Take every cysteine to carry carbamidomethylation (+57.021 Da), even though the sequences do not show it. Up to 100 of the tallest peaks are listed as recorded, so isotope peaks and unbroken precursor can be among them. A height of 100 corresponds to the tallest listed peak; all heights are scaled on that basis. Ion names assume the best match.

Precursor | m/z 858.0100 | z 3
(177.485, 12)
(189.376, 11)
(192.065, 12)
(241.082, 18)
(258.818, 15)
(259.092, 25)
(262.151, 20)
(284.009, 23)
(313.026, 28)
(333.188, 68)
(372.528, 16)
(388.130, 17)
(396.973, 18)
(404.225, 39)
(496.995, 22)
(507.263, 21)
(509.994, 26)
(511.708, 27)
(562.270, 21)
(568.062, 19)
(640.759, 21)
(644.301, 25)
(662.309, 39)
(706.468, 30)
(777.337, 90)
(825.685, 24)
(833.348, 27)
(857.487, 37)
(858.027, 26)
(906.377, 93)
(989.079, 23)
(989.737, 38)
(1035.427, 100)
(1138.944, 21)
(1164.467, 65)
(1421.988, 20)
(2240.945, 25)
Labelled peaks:
262.15 → y2 +SR
333.19 → y3 +A
404.23 → y4 +A
662.31 → y6 +EE
777.34 → y7 +D
906.38 → y8 +E
1035.43 → y9 +E
1164.47 → y10 +E
562.27 → b6
511.71 → b10++
644.30 → y6-H2O
241.08 → int EE-H2O
259.09 → int EE
Leading candidate: AGPHAQEEDSQEEEEEDEEAASR
Est. probability: 90%
Mods: none; Chemical formula: C100H150N30O50; Calculated monoisotopic mass: 2571.0117 Da; Cleavages seen: 10 of 22; From protein: Transmembrane protein 51 (TMEM51, Q9NW97); Protein positions: 106-128; Taxon: Homo sapiens; Order not fixed by the main ion series: A1-Q6, E7-S10, Q11-E13, S22-R23

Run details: The sample is from Homo sapiens. Note that fragmentation was by HCD.